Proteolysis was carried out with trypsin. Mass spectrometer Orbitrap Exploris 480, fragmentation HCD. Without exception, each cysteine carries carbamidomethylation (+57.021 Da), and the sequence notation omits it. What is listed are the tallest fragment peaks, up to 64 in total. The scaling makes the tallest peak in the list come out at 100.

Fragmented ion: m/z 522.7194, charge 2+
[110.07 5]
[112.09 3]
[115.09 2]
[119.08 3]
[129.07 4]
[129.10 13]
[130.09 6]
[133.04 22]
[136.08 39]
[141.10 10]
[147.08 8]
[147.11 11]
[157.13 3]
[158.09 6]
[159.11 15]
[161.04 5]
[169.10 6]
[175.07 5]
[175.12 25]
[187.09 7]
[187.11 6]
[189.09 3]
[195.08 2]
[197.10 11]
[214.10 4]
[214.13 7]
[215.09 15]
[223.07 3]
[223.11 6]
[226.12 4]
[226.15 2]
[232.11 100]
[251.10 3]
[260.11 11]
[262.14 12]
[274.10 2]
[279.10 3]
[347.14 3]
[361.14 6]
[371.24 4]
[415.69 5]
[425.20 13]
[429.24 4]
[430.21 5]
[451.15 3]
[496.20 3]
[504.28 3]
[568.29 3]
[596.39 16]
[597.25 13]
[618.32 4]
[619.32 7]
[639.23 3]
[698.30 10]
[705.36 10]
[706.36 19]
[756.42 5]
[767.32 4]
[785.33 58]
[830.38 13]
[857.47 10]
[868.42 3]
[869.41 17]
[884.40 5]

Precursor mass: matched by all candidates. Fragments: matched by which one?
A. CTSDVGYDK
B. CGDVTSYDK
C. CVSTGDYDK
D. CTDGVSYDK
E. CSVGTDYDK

C. How many b and y ions match? 4 for A, 4 for B, 9 for C, 4 for D and 6 for E.

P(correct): 0.99
Annotated peaks: 129.10 y1-H2O; 130.09 y1-NH3; 133.04 a1; 136.08 immonium Y; 147.11 y1; 159.11 int VS-CO; 169.10 int VS-H2O; 187.11 int VS; 189.09 int ST; 232.11 a2; 251.10 int DY-CO; 260.11 b2; 262.14 y2; 274.10 int TGD; 279.10 int DY; 347.14 b3; 361.14 int STGD; 425.20 y3; 451.15 int GDYD; 597.25 y5; 698.30 y6; 767.32 y7-H2O; 785.33 y7; 884.40 y8
Probable second peptide in the scan: SSYSNTVER/2 at m/z 521.74, with 175.07 b2; 175.12 y1; 504.28 y4; 618.32 y5; 705.36 y6; 868.42 y7